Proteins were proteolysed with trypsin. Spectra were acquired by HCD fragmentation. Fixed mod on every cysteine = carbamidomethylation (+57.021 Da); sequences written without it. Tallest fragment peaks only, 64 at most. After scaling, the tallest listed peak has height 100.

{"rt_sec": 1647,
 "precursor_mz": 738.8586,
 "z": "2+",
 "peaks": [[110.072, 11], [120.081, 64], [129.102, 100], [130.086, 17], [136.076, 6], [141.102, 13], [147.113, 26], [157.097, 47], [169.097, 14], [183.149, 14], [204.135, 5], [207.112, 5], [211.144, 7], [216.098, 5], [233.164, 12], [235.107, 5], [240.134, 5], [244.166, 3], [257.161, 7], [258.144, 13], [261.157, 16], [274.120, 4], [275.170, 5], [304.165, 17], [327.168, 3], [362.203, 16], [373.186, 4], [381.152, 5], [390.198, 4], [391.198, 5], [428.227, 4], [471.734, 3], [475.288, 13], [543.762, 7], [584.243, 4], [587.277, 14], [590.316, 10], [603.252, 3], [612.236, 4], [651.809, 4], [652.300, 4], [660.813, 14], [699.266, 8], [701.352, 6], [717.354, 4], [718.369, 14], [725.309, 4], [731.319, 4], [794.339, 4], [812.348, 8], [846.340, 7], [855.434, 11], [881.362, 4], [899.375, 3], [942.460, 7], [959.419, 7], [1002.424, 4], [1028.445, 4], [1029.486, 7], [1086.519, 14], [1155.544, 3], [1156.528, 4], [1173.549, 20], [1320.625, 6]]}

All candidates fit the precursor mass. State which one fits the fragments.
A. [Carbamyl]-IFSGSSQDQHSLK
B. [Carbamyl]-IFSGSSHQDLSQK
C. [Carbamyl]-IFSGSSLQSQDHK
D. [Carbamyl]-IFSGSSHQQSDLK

Candidate B. Counting the matched b and y ions gives 15 for A, 20 for B, 15 for C and 17 for D.

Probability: 0.99
Marked peaks: 129.102 (a1), 120.081 (imm. F), 157.097 (b1), 147.113 (y1), 1173.549 (y11), 304.165 (b2), 130.086 (y1-NH3), 362.203 (y3), 587.277 (y11^2+), 660.813 (y12^2+), 718.369 (y6), 1086.519 (y10), 475.288 (y4), 258.144 (y2-NH3), 110.072 (imm. H), 855.434 (y7), 590.316 (y5), 942.460 (y8), 543.762 (y10^2+), 1029.486 (y9), 257.161 (y2-H2O), 1320.625 (y12), 701.352 (y6-NH3), 207.112 (int. FS-CO), 391.198 (b3), 275.170 (y2), 235.107 (int. FS), 381.152 (int. HQD), 216.098 (int. SQ), 652.300 (y12-NH3^2+), 1156.528 (y11-NH3), 651.809 (y12-H2O^2+), 373.186 (b3-H2O), 1002.424 (b9), 1155.544 (y11-H2O), 471.734 (y8^2+)